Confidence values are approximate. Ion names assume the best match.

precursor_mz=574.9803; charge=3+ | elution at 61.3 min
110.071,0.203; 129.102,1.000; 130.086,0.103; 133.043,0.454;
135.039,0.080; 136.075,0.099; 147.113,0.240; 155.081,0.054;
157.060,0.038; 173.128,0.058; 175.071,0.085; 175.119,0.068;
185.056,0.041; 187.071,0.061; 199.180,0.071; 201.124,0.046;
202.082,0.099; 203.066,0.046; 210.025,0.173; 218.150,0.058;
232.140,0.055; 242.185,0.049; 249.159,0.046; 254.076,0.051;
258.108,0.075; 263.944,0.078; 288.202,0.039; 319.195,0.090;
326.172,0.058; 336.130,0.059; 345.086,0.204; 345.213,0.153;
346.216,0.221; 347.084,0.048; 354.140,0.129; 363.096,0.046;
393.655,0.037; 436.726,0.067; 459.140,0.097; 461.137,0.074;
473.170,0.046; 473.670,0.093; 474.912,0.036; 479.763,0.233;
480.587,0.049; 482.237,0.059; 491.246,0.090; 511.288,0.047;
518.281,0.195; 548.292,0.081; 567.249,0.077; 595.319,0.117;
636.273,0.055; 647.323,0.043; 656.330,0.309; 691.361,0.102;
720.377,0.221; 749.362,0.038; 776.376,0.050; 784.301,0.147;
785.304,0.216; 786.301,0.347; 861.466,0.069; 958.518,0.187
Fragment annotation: {"y1": 147.113, "y2": 218.150, "y3": 319.195, "y5": 491.246, "y7": 691.361, "y9": 861.466, "y10": 958.518, "y10++": 479.763, "y11++": 548.292, "y13++": 656.330, "y14++": 720.377, "y14+++": 480.587, "y15+++": 518.281, "y1-H2O": 129.102, "y1-NH3": 130.086, "y2-NH3": 201.124, "y13-H2O++": 647.323, "SEH-H2O internal": 336.130, "SEH internal": 354.140, "KSEH internal": 482.237, "immonium H": 110.071}
ID: [Acetyl]-KIKSEHPGLSIGDTAK
ID confidence: 0.85
PTMs: acetylation on the N-terminus; Chemical formula: C75H127N21O25; Monoisotopic mass: 1721.9312 Da; Error: -7.0 ppm; Matched intensity: 47%; Protein match: High mobility group protein B2 (HMGB2, P26583); Residues: 112-127; Species: Homo sapiens; Precursor neutral mass: 1721.919 Da; Stretches of unproven order: S4-E5, G8-L9, S10-I11, G12-D13

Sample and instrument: This sample is of Homo sapiens origin. Conditions of this sample: strain: primary erythroid progenitor (CFU-E) cells; material: whole cell lysate; clinical group: healthy donor; treatment: unstimulated, growth factor deprived; method: label-free LC-MS/MS, Q Exactive. The technique used to fragment the peptides was HCD.